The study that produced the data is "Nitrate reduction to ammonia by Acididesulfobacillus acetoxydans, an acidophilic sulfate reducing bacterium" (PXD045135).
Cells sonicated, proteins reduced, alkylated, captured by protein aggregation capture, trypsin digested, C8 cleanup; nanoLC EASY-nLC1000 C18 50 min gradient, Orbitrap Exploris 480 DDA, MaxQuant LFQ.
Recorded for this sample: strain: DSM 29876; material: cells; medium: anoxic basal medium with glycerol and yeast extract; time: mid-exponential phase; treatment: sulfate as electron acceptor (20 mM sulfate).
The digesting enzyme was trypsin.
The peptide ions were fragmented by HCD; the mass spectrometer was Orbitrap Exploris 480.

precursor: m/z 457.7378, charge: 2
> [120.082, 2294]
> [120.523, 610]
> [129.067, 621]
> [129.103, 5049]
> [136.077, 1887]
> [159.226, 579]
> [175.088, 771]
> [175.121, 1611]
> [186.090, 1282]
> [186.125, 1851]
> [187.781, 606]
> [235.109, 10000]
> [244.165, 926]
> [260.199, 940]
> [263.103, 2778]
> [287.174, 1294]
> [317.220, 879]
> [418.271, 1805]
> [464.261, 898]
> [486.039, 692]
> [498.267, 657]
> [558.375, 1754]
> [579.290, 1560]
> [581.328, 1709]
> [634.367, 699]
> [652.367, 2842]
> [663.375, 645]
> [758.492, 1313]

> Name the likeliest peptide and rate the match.
DFAYTGKI [near certain, 99%]

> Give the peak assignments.
ion	m/z
y2	260.199
y3	317.220
y4	418.271
y5	581.328
y6	652.367
b2	263.103
y6-H2O	634.367
a2	235.109
int. GK	186.125
int. TGK	287.174
immonium F	120.082
immonium Y	136.077